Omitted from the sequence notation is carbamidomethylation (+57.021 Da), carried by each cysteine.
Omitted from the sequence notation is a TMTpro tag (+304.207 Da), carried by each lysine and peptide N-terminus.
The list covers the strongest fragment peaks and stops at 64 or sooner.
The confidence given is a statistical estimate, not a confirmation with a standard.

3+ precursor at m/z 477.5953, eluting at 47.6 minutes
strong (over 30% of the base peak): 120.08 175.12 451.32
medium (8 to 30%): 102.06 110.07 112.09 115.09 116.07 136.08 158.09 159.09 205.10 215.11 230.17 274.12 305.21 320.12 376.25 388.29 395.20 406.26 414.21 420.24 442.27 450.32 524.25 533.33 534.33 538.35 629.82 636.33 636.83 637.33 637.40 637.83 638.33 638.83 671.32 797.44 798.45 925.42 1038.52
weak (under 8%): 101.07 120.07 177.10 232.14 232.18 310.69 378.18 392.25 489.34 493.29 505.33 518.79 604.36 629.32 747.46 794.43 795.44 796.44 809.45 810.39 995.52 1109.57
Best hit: ALDRFEYGR
Posterior probability: 0.99
Modifications: only the fixed ones | Molecular formula: C58[13C]7H100N16[15N]2O18 | Precursor mass error: +0.2 ppm | Share of listed intensity explained: 44% | Bonds covered: 8 of 8 | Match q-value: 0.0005 | Precursor neutral mass: 1429.764 Da
Identified fragments: y1 +R 175.12 | y2 +G 232.14 | y3 +Y 395.20 | y4 +E 524.25 | y5 +F 671.32 | y6(2+) +R 414.21 | b1 +A 376.25 | b2 +L 489.34 | b3 +D 604.36 | b6(2+) +RFE 518.79 | y1-17 158.09 | y2-17 215.11 | y3-17 378.18 | y6-17 810.39 | y7-17 925.42 | imm(E) 102.06 | imm(R-17) 112.09 | imm(F) 120.08 | imm(Y) 136.08 | tag ion 305.21

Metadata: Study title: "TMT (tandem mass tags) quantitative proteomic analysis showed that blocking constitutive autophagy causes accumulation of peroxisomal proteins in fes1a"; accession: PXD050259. Biological source: Arabidopsis thaliana. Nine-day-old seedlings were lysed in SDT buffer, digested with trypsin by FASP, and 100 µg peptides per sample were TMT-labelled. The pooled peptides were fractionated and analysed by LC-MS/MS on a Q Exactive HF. The sample: material: seedlings; medium: MS solid medium. For digestion, trypsin was used. Acquired on Q Exactive HF with HCD.